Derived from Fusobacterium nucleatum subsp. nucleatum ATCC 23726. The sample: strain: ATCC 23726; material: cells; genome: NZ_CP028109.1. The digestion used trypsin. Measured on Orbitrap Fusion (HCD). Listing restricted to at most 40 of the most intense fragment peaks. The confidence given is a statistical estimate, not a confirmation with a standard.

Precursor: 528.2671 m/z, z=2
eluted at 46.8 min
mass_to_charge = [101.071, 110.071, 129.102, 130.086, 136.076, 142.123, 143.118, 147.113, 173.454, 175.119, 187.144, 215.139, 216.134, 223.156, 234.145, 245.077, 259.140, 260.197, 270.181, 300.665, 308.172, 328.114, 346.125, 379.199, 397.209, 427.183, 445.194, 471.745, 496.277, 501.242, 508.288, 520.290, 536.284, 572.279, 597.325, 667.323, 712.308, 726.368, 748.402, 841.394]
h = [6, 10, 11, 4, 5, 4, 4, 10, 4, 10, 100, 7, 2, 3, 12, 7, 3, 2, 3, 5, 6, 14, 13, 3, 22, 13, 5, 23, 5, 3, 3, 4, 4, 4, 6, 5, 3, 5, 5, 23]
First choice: TIDETVYSK - 0.99
Calculated monoisotopic mass: 1054.5183 Da
Mass error: +1.3 ppm
Matched intensity: 67%
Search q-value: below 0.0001
From protein: ATP--cob(I)alamin adenosyltransferase (HMPREF0397_1337, D5RDQ2)
Neutral mass: 1054.520 Da
Order not fixed by the main ion series: T1-I2
Ions assigned: {"y1-H2O": 129.10, "y1-NH3": 130.09, "immonium Y": 136.08, "y1": 147.11, "a2": 187.14, "b2": 215.14, "y2-H2O": 216.13, "y2": 234.15, "int. DE": 245.08, "int. DET-H2O": 328.11, "int. DET": 346.13, "y3-H2O": 379.20, "y3": 397.21, "int. DETV": 445.19, "y4": 496.28, "y5": 597.33, "y6": 726.37, "y7": 841.39}